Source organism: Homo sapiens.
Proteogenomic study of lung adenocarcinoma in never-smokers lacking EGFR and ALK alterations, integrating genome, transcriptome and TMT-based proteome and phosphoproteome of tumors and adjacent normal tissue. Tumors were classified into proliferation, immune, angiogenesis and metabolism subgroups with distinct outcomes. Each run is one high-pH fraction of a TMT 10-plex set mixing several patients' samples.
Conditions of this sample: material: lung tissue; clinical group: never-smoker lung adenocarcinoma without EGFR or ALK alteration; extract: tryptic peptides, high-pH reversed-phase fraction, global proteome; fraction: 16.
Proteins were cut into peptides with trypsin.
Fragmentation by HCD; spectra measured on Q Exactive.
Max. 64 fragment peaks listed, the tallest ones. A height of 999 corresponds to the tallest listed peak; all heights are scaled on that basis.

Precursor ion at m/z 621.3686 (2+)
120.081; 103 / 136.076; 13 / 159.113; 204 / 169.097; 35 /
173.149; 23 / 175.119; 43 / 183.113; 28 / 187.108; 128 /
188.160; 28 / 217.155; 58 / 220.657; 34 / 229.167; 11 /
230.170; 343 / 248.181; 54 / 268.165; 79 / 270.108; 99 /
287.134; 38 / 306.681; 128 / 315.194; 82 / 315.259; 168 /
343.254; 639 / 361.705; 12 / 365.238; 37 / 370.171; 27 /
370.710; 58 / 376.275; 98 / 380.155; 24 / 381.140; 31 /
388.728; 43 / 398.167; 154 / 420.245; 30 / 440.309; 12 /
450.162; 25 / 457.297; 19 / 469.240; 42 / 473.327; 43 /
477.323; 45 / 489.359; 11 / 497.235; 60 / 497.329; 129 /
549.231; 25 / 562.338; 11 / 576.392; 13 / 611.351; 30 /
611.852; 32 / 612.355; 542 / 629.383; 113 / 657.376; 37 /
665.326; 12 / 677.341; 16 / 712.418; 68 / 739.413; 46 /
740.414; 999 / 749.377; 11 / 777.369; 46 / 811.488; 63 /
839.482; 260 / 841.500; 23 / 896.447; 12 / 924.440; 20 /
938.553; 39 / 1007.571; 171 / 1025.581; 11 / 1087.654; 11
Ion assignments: 740.414 (b(5)), 343.254 (b(1)), 612.355 (b(4)), 230.170 (tag ion), 839.482 (b(6)), 159.113 (VS-CO internal), 1007.571 (b(8)-H2O), 315.259 (a(1)), 398.167 (PGDQ internal), 497.329 (b(3)), 187.108 (VS internal), 270.108 (PGD internal), 712.418 (a(5)), 811.488 (a(6)), 497.235 (PGDQV internal), 217.155 (y(2)), 938.553 (b(7)), 169.097 (VS-H2O internal), 440.309 (b(2)), 1025.581 (b(8))
Possible identities:
1. [+229.1629]-IPGDQVVSVV - near certain
PTMs: a TMT 6/10/11-plex tag on the N-terminus
Molecular formula: C53[13C]4H97N12[15N]O17
Theoretical neutral mass: 1240.7230 Da
Share of listed intensity explained: 72%
Bonds covered: 8 of 9
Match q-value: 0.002
Source protein: Basement membrane-specific heparan sulfate proteoglycan core protein (HSPG2, P98160)
Residues: 126-135
Species: Homo sapiens
Observed mass: 1240.723 Da
Cleavage: one end was not made by the enzyme
Order not fixed by the main ion series: none